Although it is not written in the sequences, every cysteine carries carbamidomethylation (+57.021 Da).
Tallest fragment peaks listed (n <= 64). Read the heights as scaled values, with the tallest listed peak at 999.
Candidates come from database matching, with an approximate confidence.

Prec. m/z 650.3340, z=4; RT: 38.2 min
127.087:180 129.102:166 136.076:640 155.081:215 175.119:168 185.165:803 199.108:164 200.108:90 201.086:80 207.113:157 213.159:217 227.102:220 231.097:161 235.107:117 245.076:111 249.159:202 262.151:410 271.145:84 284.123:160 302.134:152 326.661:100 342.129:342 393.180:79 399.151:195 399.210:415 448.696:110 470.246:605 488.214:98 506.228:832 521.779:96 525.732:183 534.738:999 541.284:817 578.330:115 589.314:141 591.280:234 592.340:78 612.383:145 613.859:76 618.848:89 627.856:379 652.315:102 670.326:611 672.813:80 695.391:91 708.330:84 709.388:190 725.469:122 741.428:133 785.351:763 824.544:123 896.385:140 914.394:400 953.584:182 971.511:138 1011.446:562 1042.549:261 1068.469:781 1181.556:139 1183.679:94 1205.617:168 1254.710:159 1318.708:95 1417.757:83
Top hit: ELRGRIVETEAYLGPEDEAAHSR, probability 90%
Mods: none; Theoretical neutral mass: 2597.2834 Da; Mass error: +9.0 ppm; Backbone bonds with an ion: 13 of 22; Protein match: DNA-3-methyladenine glycosylase (MPG, P29372); Position in protein: 116-138; Measured neutral mass: 2597.307 Da; Residues the ladder does not order: E1-E10
What each peak is:
534.738	y(10)²⁺
506.228	y(9)²⁺
541.284	y(5)
185.165	internal IV-CO
1068.469	y(10)
785.351	y(7)
136.076	imm. Y
670.326	y(6)
470.246	y(4)
1011.446	y(9)
399.210	y(3)
262.151	y(2)
914.394	y(8)
342.129	internal PED
591.280	y(11)²⁺
227.102	internal PE
213.159	internal IV
155.081	internal GP
399.151	internal GPED
525.732	y(10)-H2O²⁺
127.087	internal GP-CO
175.119	y(1)
199.108	internal PE-CO
231.097	internal ET
284.123	internal GPE
207.113	internal AY-CO
302.134	internal TEA
896.385	y(8)-H2O
1181.556	y(11)
235.107	internal AY
245.076	internal ED
448.696	y(8)-H2O²⁺
652.315	y(6)-H2O
326.661	y(6)-H2O²⁺
200.108	y(3)²⁺
708.330	y(13)²⁺
271.145	y(5)²⁺
672.813	y(12)²⁺
201.086	internal EA
393.180	y(7)²⁺

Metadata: The sample was taken from Homo sapiens. The technique used to fragment the peptides was HCD.